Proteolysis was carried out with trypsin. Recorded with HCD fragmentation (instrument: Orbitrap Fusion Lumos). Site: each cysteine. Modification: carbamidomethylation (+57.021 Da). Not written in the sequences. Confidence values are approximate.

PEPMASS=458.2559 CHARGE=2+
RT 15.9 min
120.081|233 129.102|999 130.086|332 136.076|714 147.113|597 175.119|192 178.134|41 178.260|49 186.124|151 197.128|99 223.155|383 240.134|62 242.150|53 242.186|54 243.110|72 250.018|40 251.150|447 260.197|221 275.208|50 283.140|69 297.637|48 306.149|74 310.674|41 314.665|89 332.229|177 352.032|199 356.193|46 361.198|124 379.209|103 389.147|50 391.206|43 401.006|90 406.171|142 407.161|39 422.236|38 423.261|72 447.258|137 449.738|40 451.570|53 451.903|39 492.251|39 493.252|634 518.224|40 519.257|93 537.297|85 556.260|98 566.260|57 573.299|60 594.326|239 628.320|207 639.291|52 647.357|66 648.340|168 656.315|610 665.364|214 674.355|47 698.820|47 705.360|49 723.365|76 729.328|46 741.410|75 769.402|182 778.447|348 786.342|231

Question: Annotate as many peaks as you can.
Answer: {"y1": 147.113, "y2": 260.197, "y3": 423.261, "y5": 665.364, "y6": 778.447, "b2": 251.150, "b3": 379.209, "b4": 493.252, "b5": 656.315, "b6": 769.402, "y1-H2O": 129.102, "y1-NH3": 130.086, "y2-H2O": 242.186, "y5-NH3": 648.340, "b3-H2O": 361.198, "b5-NH3": 639.291, "a2": 223.155, "a5": 628.320, "prec-NH3²⁺": 449.738, "LQ internal": 242.150, "QN internal": 243.110, "LQN internal": 356.193, "QNY internal": 406.171, "LQNY internal": 519.257, "imm(Y)": 136.076}

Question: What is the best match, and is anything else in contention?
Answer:
#1 HLQNYLK: 0.99

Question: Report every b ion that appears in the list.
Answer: b2, b3, b4, b5 and b6.